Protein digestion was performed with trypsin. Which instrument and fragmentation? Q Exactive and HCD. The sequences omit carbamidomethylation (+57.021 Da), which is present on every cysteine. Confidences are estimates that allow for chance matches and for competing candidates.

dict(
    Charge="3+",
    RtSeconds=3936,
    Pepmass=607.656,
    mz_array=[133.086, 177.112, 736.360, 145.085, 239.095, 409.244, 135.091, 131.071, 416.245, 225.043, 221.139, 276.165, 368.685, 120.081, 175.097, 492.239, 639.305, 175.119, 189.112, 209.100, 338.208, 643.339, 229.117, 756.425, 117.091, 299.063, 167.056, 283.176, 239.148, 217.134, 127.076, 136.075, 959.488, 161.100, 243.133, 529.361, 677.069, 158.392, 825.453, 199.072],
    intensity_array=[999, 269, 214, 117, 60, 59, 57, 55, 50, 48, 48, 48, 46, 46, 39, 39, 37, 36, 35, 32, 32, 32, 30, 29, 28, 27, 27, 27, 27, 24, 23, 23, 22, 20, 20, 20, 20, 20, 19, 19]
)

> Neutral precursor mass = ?
1819.946 Da = 3 × (m/z − 1.00728).

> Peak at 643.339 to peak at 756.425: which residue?
That is a gap of 113.086, so it matches leucine or isoleucine (L/I) (residue mass 113.084).

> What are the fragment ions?
175.12,y_1
276.17,y_2
492.24,y_4
639.31,y_5
736.36,y_6
368.69,y_6(2+)
229.12,b_2
643.34,b_6
756.43,b_7
120.08,Imm-F

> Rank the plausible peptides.
IDPVAFIESIPFSETR 0.99

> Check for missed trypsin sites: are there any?
Missed cleavages: none.